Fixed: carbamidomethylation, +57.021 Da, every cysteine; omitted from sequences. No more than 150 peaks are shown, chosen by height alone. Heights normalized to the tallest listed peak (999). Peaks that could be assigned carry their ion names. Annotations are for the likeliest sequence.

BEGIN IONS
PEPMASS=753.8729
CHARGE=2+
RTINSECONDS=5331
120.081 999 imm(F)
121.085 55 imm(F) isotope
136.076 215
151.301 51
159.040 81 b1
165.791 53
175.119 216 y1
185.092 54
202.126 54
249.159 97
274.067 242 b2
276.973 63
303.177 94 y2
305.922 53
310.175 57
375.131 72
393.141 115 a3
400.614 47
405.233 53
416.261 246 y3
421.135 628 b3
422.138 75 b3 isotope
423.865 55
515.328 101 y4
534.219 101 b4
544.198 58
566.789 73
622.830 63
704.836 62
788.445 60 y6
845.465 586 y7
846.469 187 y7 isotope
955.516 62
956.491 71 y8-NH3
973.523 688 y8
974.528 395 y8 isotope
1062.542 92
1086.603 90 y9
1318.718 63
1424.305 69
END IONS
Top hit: (+43.01)-DDFIQGCIVLQR [very strong]
Modifications: carbamylation on the N-terminus
Theoretical neutral mass: 1505.7297 Da
Protein's organism: Homo sapiens

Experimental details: The sample is from Homo sapiens. Sample details: method: Q Exactive. MS/MS fragmentation: HCD.